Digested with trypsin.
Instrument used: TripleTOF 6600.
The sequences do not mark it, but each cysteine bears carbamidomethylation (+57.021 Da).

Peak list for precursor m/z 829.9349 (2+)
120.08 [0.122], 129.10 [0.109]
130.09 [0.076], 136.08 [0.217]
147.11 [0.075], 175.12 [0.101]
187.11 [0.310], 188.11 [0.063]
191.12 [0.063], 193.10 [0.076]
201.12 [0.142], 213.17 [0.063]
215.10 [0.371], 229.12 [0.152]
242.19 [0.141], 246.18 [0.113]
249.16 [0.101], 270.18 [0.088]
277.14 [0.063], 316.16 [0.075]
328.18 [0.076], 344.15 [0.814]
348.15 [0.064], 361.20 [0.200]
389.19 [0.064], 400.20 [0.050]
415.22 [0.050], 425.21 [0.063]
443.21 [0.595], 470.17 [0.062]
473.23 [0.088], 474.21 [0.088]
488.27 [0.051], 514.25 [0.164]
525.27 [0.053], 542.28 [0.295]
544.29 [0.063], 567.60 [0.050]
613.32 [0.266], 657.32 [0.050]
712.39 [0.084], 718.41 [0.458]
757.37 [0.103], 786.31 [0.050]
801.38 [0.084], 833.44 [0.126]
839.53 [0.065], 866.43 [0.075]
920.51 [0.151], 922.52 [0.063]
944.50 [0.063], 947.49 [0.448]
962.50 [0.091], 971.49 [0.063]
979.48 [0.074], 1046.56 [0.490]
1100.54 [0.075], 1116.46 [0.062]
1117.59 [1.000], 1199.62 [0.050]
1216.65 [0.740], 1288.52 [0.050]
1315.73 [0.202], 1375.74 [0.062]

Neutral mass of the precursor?
Multiplying (m/z − 1.00728) by 2 gives a neutral mass of 1657.855 Da.

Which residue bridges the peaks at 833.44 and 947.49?
The gap comes to 114.05. The residue that fits is asparagine (N), residue mass 114.04.

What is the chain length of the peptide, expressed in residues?
Number of residues: 15.

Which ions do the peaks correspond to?
y(1) = 147.11; y(2) = 246.18; y(3) = 361.20; y(6) = 718.41; y(7) = 833.44; y(8) = 947.49; y(9) = 1046.56; y(10) = 1117.59; y(11) = 1216.65; y(12) = 1315.73; b(2) = 215.10; b(3) = 344.15; b(4) = 443.21; b(5) = 542.28; b(6) = 613.32; b(7) = 712.39; y(1)-NH3 = 130.09; y(11)-NH3 = 1199.62; b(4)-H2O = 425.21; a(2) = 187.11; a(3) = 316.16; a(4) = 415.22; internal VE-CO = 201.12; internal VE = 229.12; internal VVA = 270.18; F immonium = 120.08

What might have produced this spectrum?
DVEVVAVNDPFIDVK [0.99]

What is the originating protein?
Glyceraldehyde-3-phosphate dehydrogenase (A0A1Z5L6N5), residues 24 to 38.

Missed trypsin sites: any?
No, none.

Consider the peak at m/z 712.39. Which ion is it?
m/z 712.39: b(7), the first 7 residues (DVEVVAV), charge 1+.